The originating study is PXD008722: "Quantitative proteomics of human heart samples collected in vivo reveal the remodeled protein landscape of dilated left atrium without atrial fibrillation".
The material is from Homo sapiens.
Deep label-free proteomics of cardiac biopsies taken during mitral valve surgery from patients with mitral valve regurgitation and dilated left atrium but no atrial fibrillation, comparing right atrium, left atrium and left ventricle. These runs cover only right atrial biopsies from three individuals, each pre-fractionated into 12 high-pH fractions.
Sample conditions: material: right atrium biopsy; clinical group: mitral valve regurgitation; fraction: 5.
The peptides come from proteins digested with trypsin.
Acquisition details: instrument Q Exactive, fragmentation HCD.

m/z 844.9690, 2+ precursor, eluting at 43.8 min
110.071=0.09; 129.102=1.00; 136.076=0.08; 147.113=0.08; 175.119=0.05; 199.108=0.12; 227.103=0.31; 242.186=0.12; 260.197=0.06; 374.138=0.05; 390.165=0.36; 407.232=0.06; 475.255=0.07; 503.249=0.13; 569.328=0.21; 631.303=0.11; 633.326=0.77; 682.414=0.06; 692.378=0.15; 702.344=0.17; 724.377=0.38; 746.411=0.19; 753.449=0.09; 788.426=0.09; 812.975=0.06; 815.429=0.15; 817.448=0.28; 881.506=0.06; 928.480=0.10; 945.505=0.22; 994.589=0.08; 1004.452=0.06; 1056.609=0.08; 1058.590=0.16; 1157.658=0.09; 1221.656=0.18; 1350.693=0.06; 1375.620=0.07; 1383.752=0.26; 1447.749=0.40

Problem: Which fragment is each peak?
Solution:
147.113 → y1
260.197 → y2
407.232 → y3
633.326 → y5
746.411 → y6
817.448 → y7
945.505 → y8
1058.590 → y9
1221.656 → y10
1350.693 → y11
1447.749 → y12
724.377 → y12(2+)
788.426 → y13(2+)
242.186 → b2
1056.609 → b9
129.102 → y1-H2O
569.328 → y5-CH4SO
682.414 → y6-CH4SO
753.449 → y7-CH4SO
881.506 → y8-CH4SO
928.480 → y8-NH3
994.589 → y9-CH4SO
1157.658 → y10-CH4SO
1383.752 → y12-CH4SO
692.378 → y12-CH4SO(2+)
199.108 → int PE-CO
227.103 → int PE
374.138 → int PEM[+15.9949]
390.165 → int PEY
503.249 → int PEYL
702.344 → int PEYLQA
136.076 → Y immonium

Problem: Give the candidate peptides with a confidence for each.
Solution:
* LKPEYLQALPEM[+15.9949]LK (99%)

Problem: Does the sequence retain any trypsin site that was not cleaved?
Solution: No site was missed.

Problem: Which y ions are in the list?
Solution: y1, y2, y3, y5, y6, y7, y8, y9, y10, y11, y12 and y13.